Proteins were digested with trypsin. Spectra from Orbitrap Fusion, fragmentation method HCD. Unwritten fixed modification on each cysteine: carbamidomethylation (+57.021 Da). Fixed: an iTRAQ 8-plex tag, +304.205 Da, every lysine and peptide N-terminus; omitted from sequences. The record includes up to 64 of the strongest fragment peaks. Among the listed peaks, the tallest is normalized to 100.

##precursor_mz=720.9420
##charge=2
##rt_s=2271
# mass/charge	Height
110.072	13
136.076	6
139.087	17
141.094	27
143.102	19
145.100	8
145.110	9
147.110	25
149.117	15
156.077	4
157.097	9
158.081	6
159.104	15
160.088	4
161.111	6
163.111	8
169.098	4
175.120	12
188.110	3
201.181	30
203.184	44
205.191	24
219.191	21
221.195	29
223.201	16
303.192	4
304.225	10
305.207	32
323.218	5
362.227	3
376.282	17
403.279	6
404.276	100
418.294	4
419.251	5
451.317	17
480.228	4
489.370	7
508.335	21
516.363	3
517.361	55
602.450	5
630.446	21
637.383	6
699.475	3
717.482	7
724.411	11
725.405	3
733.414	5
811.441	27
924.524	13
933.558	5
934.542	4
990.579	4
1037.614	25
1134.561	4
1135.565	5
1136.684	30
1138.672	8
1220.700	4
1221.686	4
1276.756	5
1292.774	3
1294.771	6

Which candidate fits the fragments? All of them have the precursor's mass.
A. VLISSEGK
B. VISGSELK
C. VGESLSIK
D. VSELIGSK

VLISSEGK, choice A. b and y ions matched to peaks: 13 for A, 7 for B, 4 for C and 4 for D.

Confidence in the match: 0.99
Fragment matches: 404.276 [b1] | 517.361 [b2] | 811.441 [y5] | 1037.614 [y7] | 508.335 [y2] | 630.446 [b3] | 376.282 [a1] | 451.317 [y1] | 924.524 [y6] | 724.411 [y4] | 717.482 [b4] | 489.370 [a2] | 637.383 [y3] | 602.450 [a3] | 933.558 [b6] | 990.579 [b7] | 699.475 [b4-H2O]